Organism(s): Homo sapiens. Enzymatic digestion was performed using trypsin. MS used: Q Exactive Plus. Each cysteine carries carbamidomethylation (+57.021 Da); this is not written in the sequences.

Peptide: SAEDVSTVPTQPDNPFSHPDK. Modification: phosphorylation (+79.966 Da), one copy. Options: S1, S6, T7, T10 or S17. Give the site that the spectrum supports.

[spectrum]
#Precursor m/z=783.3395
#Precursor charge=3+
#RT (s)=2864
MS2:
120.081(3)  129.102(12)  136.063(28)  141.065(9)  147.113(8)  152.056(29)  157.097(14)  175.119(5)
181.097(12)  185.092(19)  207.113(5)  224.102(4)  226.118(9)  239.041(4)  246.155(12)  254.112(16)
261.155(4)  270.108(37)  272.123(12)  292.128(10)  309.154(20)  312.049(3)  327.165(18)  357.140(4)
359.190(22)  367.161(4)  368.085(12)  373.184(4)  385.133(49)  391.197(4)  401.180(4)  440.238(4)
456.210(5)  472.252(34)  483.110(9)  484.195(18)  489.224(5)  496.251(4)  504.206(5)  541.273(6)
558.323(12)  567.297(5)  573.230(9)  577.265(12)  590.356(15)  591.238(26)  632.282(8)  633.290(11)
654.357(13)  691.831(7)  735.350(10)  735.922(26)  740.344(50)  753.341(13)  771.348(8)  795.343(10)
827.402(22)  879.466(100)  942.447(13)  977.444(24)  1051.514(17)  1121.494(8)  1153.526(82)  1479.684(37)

The site turns out to be S1: S(+79.97)AEDVSTVPTQPDNPFSHPDK. Take b_2+ at 239.041, b_3+ at 368.085 and b_4+ at 483.110: this evidence fits S1 and not S6. The fragment evidence, b_2+ at 239.041, b_3+ at 368.085 and b_4+ at 483.110, agrees with S1 but not with T7. Looking at b_3+ at 368.085, y_13++ at 740.344 and y_13+ at 1479.684, the match is with S1, not with T10.

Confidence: 99%
Fragment matches:
- immonium F, 120.081
- y_1-H2O+, 129.102
- b_2-H3PO4+, 141.065
- y_1+, 147.113
- b_2+, 239.041
- b_3-H3PO4+, 270.108
- int. PTQ-H2O, 309.154
- int. PTQ, 327.165
- y_3+, 359.190
- b_3+, 368.085
- b_4-H3PO4+, 385.133
- b_4+, 483.110
- y_4+, 496.251
- y_10++, 577.265
- y_13++, 740.344
- b_8-H3PO4+, 771.348
- y_7+, 827.402
- y_10+, 1153.526
- y_13+, 1479.684